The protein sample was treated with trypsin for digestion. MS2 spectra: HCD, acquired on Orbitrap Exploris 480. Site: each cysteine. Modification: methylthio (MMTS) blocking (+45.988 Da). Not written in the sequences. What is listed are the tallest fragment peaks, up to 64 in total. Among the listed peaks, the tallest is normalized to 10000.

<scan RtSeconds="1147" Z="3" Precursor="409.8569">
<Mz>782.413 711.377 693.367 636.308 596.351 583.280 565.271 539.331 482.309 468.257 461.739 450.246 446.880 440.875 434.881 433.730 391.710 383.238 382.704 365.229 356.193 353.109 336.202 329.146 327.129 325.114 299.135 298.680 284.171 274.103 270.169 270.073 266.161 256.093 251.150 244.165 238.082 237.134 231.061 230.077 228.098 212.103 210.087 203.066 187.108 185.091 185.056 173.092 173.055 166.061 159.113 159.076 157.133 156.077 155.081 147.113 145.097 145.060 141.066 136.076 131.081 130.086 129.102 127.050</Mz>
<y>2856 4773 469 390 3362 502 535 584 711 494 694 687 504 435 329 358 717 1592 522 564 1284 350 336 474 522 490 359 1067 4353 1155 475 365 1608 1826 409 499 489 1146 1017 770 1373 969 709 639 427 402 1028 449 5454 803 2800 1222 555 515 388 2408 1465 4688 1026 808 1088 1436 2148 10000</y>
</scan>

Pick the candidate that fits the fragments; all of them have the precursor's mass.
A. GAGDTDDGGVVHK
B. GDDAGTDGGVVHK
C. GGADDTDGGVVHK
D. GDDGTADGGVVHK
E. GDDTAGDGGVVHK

D, peptide GDDGTADGGVVHK. Ion types: b and y; matched: 10 for A, 11 for B, 10 for C, 13 for D and 11 for E.

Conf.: 99%
Peak annotations: 173.055 -> b2; 711.377 -> y7; 145.060 -> a2; 284.171 -> y2; 596.351 -> y6; 782.413 -> y8; 147.113 -> y1; 129.102 -> y1-H2O; 256.093 -> int DGT-H2O; 266.161 -> y2-H2O; 383.238 -> y3; 145.097 -> int TA-CO; 130.086 -> y1-NH3; 356.193 -> y7^2; 159.076 -> int GT; 274.103 -> int DGT; 237.134 -> int VH; 131.081 -> int GT-CO; 298.680 -> y6^2; 141.066 -> int GT-H2O; 231.061 -> int DD; 230.077 -> int DGG; 391.710 -> y8^2; 482.309 -> y4; 461.739 -> y10-H2O^2; 203.066 -> int DD-CO; 539.331 -> y5; 365.229 -> y3-H2O; 382.704 -> y8-H2O^2; 270.169 -> y5^2; 329.146 -> int DGGV; 693.367 -> y7-H2O; 173.092 -> int TA; 155.081 -> int TA-H2O; 270.073 -> b3-H2O; 336.202 -> int VVH